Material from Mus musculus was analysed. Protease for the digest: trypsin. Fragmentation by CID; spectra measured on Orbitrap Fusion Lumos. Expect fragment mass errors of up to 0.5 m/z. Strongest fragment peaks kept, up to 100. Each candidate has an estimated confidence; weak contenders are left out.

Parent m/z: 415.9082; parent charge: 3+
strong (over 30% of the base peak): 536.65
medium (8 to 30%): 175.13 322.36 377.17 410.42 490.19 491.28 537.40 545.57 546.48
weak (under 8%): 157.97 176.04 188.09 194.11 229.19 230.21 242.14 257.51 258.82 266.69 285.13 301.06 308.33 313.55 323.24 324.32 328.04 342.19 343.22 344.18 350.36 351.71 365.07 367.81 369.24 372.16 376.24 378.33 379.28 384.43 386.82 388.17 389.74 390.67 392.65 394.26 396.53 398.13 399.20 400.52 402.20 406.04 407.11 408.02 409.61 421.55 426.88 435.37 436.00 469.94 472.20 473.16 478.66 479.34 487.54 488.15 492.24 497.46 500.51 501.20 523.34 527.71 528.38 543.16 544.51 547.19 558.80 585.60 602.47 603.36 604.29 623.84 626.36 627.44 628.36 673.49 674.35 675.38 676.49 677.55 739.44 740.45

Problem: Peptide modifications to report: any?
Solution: Yes, it carries a TMT 6/10/11-plex tag on the N-terminus.

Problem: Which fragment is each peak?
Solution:
536.65  b8^2
175.13  y1
322.36  b4^2
377.17  y3
490.19  y4
603.36  y5

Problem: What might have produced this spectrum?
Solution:
#1 [TMT6plex]-RAGEILSDR	99%

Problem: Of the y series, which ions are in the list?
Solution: y1, y3, y4 and y5.

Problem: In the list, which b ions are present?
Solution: b4 and b8.

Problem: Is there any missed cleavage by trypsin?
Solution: Missed cleavages: 1; C-terminal to R1.